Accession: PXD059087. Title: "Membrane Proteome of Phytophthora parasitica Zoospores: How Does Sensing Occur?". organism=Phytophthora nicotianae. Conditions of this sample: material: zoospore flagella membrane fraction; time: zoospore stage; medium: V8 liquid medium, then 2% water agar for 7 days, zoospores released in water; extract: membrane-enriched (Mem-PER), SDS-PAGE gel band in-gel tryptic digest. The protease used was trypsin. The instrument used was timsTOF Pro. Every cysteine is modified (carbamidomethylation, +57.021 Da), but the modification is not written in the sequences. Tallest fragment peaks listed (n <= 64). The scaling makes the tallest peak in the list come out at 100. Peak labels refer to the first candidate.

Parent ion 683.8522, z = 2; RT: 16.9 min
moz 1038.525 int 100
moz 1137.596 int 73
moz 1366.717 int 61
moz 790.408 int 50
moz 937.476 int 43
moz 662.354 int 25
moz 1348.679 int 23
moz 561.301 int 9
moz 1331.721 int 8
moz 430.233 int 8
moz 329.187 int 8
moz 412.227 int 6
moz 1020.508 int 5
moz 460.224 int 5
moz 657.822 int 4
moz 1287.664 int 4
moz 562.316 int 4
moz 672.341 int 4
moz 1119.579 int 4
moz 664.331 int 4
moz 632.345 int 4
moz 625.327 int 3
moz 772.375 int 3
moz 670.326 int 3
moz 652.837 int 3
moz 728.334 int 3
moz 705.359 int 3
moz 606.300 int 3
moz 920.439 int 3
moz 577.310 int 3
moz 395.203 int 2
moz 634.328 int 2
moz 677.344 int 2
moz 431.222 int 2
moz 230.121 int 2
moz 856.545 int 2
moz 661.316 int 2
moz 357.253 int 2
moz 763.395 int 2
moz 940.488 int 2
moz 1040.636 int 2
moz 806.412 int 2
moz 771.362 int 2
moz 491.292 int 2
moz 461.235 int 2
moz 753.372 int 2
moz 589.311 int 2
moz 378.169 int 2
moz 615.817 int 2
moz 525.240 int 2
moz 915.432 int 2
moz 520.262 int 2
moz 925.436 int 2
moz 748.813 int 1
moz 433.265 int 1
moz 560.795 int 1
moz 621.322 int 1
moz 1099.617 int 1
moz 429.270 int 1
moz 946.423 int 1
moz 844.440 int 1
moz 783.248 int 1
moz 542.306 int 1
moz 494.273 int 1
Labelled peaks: [(1038.525, "y9"), (1137.596, "y10"), (790.408, "y7"), (937.476, "y8"), (662.354, "y6"), (561.301, "y5"), (430.233, "b4"), (329.187, "b3"), (1020.508, "y9-H2O"), (1119.579, "y10-H2O"), (705.359, "b6"), (806.412, "b7")]
Match: TQVTFQTESAVR - high, 99%
Modified residues: none
Explained intensity: 62%
Bond coverage: 6 of 11
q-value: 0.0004
Cleavage: one end was not made by the enzyme